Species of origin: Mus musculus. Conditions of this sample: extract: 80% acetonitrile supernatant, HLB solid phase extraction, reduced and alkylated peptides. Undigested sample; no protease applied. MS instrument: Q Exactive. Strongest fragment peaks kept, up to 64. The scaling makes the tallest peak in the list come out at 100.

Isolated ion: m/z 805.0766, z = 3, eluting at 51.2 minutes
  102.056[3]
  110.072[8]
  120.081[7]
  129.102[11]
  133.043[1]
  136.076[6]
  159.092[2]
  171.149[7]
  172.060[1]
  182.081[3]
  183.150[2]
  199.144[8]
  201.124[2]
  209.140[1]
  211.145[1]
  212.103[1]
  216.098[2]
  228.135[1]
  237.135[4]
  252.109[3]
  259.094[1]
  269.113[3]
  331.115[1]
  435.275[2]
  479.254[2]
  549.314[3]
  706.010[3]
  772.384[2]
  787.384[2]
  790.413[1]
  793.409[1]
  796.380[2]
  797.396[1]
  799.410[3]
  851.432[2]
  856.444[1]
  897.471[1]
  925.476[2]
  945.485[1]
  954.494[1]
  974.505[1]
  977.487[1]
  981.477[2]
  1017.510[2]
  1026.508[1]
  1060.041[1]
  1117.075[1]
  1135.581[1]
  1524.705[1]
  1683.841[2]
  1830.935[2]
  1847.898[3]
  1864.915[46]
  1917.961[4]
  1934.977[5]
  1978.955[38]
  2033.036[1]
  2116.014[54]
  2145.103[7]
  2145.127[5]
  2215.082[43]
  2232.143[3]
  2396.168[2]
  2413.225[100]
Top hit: VVVHNPSRPWWERYQPISY
Confidence: strong
PTMs: none
Molecular formula: C114H161N31O28
Calculated monoisotopic mass: 2412.2127 Da
Explained intensity: 85%
Bonds covered: 7 of 18
Measured neutral mass: 2412.208 Da
Residues whose order the peaks leave open: P6-Q15, P16-I17
Labelled peaks:
  182.081 y1
  269.113 y2
  479.254 y4
  1864.915 y14
  1978.955 y15
  2116.014 y16
  706.010 y16+++
  2215.082 y17
  199.144 b2
  435.275 b4
  549.314 b5
  1934.977 b15
  2145.103 b17
  2232.143 b18
  1847.898 y14-NH3
  981.477 y15-NH3++
  1917.961 b15-NH3
  171.149 a2
  799.410 precursor-NH3+++
  2413.225 precursor
  183.150 int(PI-CO)
  201.124 int(IS)
  209.140 int(VH-CO)
  211.145 int(PI)
  212.103 int(NP)
  237.135 int(VH)
  252.109 int(HN)
  102.056 imm. E
  110.072 imm. H
  136.076 imm. Y
  159.092 imm. W